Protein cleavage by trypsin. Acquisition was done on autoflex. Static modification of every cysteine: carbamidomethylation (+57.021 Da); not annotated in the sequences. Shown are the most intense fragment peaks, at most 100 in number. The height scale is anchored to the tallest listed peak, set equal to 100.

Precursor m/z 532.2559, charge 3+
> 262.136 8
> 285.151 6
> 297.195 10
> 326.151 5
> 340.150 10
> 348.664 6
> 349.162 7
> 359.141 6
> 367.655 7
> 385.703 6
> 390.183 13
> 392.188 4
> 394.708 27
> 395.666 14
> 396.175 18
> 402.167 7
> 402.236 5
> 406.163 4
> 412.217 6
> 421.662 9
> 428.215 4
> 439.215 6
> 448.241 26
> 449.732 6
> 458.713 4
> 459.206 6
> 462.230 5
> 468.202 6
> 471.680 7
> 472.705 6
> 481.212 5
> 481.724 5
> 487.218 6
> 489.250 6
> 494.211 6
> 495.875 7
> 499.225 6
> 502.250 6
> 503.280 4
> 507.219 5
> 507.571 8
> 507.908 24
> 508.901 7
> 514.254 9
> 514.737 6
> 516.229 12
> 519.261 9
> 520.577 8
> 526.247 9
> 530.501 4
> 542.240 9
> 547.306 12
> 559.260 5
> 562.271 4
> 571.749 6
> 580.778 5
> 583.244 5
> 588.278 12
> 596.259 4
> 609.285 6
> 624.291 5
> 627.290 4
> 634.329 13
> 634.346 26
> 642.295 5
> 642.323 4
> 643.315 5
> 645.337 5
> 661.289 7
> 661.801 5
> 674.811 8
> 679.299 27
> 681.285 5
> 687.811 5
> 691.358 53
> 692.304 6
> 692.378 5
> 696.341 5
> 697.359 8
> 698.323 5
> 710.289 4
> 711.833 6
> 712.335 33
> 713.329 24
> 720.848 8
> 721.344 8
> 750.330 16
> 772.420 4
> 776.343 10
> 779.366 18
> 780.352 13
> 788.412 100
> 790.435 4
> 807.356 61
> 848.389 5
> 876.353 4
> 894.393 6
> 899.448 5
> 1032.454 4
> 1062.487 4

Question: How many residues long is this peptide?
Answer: 16 residues in total.

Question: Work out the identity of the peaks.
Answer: y2 +DK (262.136); y4 +SV (448.241); y5 +V (547.306); y6 +S (634.346); y7 +G (691.358); y8 +P (788.412); y8²⁺ (394.708); y14²⁺ (720.848); b6 (519.261); b7 +C (679.299); b7²⁺ (340.150); b8 +Q (807.356); b10²⁺ +PG (481.212); y8-H2O²⁺ (385.703); y9-NH3 (899.448); y9-H2O²⁺ (449.732); y12-NH3²⁺ (627.290); y14-H2O²⁺ (711.833); y14-NH3²⁺ (712.335); b7-H2O (661.289); b8-NH3²⁺ (395.666); b10-NH3²⁺ (472.705); b11-NH3²⁺ (516.229); precursor-H2O³⁺ (526.247); PGSVS internal (428.215); LHGC internal (468.202); y14²⁺+i (721.344)

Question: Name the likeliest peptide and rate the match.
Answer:
1. GPGLHGCQPGSVSVDK (prob. 99%)